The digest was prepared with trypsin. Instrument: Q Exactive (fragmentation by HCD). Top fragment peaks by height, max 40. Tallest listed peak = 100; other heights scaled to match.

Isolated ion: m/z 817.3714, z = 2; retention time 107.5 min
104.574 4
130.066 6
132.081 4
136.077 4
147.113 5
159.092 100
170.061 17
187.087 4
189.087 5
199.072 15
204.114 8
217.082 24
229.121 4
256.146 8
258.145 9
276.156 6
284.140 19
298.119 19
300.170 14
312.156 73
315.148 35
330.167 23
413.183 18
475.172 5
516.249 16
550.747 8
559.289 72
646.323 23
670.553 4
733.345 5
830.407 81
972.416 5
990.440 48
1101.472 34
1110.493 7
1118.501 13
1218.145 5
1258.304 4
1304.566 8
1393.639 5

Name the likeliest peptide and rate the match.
{"DTLWQC(+57.02)PSSPWEK": "99%"}

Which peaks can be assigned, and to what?
159.092: imm. W, 830.407: y7, 312.156: b3-18, 559.289: y4, 990.440: y8, 315.148: internal WQ, 1101.472: y9-17, 217.082: b2, 646.323: y5, 330.167: b3, 284.140: internal PW, 413.183: internal PWE, 516.249: b4, 199.072: b2-18, 300.170: internal LW, 1118.501: y9, 258.145: y2-18, 1304.566: y10, 256.146: internal PW-28, 550.747: y9-18^2, 276.156: y2, 733.345: y6, 972.416: y8-18, 147.113: y1, 189.087: a2

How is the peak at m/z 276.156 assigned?
The ion observed at m/z 276.156 is y2. It represents the last 2 residues (EK), charge 1+.

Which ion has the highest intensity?
Peak at m/z 159.092, assigned imm. W: the immonium ion of tryptophan.